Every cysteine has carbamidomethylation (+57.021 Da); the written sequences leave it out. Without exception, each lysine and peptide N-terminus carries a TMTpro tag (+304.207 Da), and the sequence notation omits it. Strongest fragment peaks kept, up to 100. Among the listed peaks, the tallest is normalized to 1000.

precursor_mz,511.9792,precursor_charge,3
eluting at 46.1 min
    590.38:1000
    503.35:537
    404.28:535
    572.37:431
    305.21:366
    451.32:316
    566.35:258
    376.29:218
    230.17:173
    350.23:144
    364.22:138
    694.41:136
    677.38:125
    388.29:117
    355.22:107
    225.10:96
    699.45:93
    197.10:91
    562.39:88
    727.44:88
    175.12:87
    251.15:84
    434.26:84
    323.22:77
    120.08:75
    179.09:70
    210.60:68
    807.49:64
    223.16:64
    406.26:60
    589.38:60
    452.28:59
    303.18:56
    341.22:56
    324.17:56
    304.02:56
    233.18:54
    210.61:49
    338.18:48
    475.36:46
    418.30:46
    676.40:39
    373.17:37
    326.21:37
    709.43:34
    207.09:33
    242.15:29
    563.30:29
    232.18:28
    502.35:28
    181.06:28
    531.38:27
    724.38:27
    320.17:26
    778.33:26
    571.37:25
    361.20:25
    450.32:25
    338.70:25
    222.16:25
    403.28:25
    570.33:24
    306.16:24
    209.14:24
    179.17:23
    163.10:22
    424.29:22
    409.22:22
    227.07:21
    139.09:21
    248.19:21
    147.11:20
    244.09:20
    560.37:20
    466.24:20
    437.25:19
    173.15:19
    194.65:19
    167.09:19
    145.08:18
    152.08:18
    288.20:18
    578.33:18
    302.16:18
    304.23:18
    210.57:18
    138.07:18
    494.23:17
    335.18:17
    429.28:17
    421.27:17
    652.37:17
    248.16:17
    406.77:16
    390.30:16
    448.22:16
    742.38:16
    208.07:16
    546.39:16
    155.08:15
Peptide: VVSHLQDK
Estimated confidence: 99%
Chemical formula: C56[13C]14H118N14[15N]4O19 | Share of listed intensity explained: 69% | Bond coverage: 7 of 7 | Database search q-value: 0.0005 | Measured neutral mass: 1532.916 Da | Residues the ladder does not order: none
Fragment annotation: 590.38 [b3+], 503.35 [b2+], 404.28 [b1+], 572.37 [b3-H2O+], 305.21 [cleaved tag], 451.32 [y1+], 566.35 [y2+], 376.29 [a1+], 364.22 [b4++], 694.41 [y3+], 677.38 [y3-NH3+], 355.22 [b4-H2O++], 225.10 [internal SH], 699.45 [a4+], 197.10 [internal SH-CO], 562.39 [a3+], 727.44 [b4+], 251.15 [internal HL], 807.49 [y4+], 223.16 [internal HL-CO], 324.17 [internal VSH], 338.18 [internal SHL], 475.36 [a2+], 676.40 [y3-H2O+], 709.43 [b4-H2O+], 207.09 [internal SH-H2O], 242.15 [internal LQ], 320.17 [internal SHL-H2O], 338.70 [y3-H2O++], 306.16 [internal VSH-H2O], 244.09 [internal QD], 466.24 [internal SHLQ], 437.25 [internal VSHL], 494.23 [internal HLQD]

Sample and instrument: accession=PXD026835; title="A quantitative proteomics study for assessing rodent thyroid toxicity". The sample was sourced from Rattus norvegicus. The sample: strain: Wistar (RjHan:WI), male; material: liver; fraction: 2. Protease for the digest: trypsin. The instrument was Q Exactive HF, and the fragmentation method was HCD.